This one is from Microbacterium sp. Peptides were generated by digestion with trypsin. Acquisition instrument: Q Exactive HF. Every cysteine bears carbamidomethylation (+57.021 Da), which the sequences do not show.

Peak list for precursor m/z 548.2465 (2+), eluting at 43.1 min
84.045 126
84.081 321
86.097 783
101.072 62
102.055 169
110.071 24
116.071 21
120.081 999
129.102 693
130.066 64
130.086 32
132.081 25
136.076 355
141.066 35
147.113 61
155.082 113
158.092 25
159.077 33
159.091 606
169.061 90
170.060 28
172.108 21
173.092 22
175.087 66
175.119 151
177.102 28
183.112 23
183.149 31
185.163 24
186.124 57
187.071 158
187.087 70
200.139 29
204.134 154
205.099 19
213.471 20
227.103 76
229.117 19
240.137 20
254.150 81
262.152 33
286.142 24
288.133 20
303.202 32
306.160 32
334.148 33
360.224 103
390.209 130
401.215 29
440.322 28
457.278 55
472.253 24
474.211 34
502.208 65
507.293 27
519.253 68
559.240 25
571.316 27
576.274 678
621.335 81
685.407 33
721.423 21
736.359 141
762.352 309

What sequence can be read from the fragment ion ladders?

From precursor m/z 548.2465 and charge 2+, the neutral mass comes to 1094.478 Da.

y series, reading in from the C-terminus, initial value water plus a proton (19.018):
y1 175.119: +156.101 = R
y2 262.152: +87.033 = S
y3 390.209: +128.057 = Q
y4 519.253: +129.044 = E
y5 576.274: +57.021 = G
y6 762.352: +186.078 = W
From the last y ion to the whole peptide (MH+): 333.13 = a gap that may be F + W, or M(+15.99) + W (this step gives no order)

Putting the steps together: {333.13}WGEQSR. This is not a full sequence.

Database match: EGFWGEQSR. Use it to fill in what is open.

EGF weighs 333.132, for the gap of 333.13.
The whole peptide comes to 1094.478 Da, against 1094.478 measured.

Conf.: confident
Labelled peaks: immonium E-H2O = 84.045, immonium Q = 101.072, a1 = 102.055, immonium F = 120.081, y1-NH3 = 158.092, a2 = 159.077, immonium W = 159.091, b2-H2O = 169.061, y1 = 175.119, b2 = 187.071, y2 = 262.152, y3 = 390.209, b4-H2O = 502.208, y4 = 519.253, y5 = 576.274, y6 = 762.352